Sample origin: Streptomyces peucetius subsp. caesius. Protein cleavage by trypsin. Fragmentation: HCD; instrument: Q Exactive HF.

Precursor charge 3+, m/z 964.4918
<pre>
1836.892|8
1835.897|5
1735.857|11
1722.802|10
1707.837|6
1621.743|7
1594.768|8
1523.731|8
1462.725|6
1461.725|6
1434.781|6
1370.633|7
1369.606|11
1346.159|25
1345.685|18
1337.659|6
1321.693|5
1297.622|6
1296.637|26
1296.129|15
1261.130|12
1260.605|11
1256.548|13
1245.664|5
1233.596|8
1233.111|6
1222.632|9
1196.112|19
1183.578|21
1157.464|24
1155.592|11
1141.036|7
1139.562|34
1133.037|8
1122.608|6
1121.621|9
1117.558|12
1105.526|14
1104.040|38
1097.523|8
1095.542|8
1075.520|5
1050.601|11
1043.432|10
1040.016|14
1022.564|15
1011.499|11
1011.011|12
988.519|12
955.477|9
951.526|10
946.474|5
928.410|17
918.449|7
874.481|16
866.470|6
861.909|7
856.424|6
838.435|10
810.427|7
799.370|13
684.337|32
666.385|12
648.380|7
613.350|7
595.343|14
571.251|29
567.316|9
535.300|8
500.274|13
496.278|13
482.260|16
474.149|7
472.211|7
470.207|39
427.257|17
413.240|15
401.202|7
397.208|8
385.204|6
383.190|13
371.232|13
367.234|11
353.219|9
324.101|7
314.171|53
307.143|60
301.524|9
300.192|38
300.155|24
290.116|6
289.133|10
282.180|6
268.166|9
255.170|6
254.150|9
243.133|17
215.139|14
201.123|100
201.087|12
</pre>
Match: ALELVTADGSVLTC(cam)SEKENPEIFAAAR
Estimated confidence: 0.99
Formula: C124H203N33O44S | Calculated mass: 2890.4382 Da | Precursor mass error: +5.3 ppm | Share of listed intensity explained: 18% | Cleavages seen: 17 of 26 | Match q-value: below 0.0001
Annotated peaks:
314.17 → b3
427.26 → b4
535.30 → y5
648.38 → y6
861.91 → y15^2
874.48 → y8
918.45 → y16^2
988.52 → y9
1011.50 → y18^2
1040.02 → y19^2
1097.52 → y20^2
1117.56 → y10
1133.04 → y21^2
1183.58 → y22^2
1233.11 → y23^2
1245.66 → y11
1461.73 → y13
1462.73 → y13 13C
1621.74 → y14
1722.80 → y15
1835.90 → y16
1836.89 → y16 13C
Likely co-fragmented peptide: TVVAELAGEERPGLVLVNDEDLTYC(cam)K/3 at m/z 964.15, with b2 201.12, b3 300.19, y2 307.14, y3 470.21, b5 500.27, y4 571.25, b6 613.35, y5 684.34, y7 928.41, y8 1043.43, b11 1155.59, y10 1256.55, y15 1735.86